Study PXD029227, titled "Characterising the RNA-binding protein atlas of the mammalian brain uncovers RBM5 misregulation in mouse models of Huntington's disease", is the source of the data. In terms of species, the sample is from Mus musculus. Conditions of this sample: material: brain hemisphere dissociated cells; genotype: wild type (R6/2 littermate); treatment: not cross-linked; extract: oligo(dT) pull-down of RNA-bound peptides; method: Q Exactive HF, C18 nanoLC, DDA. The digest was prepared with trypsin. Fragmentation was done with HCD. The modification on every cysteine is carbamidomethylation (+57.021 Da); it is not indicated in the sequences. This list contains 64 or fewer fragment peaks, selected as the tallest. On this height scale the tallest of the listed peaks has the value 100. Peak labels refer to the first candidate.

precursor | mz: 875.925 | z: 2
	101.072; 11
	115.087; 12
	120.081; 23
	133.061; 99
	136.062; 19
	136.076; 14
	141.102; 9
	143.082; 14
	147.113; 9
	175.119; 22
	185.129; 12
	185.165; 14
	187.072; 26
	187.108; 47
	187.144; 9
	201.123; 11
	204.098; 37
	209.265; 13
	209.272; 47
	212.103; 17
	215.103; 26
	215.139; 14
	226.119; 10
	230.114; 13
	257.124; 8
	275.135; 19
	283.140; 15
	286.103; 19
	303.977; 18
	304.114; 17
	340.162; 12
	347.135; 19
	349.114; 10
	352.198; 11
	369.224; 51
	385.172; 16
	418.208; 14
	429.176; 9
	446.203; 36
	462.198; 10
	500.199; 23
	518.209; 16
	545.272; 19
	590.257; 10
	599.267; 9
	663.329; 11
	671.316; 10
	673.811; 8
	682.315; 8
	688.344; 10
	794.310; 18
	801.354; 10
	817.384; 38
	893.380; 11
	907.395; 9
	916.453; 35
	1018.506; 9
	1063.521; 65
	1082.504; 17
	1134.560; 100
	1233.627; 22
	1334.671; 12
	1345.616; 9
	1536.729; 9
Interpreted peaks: y_1 +R = 175.119; y_3 +PP = 369.224; y_5 +W[+31.9898]T = 688.344; y_6 +E = 817.384; y_7 +V = 916.453; y_8 +F = 1063.521; y_9 +A = 1134.560; y_10 +V = 1233.627; y_11 +T = 1334.671; y_13 +SD = 1536.729; b_2 +DV = 215.103; b_5 +SDT = 518.209; y_3-17 = 352.198; y_5-17 = 671.316; b_5-18 = 500.199; b_6-18 = 599.267; a_2 = 187.108; int(TV) = 201.123; int(SDT-18) = 286.103; int(SDT) = 304.114; imm. F = 120.081
Shortlist:
#1 DVSDTVAFVEW[+31.9898]TPPR - 0.90
Calculated monoisotopic mass: 1749.8210 Da
Explained intensity: 44%
Neutral mass: 1749.835 Da
Stretches of unproven order: D1-V2, S3-D4, W11-T12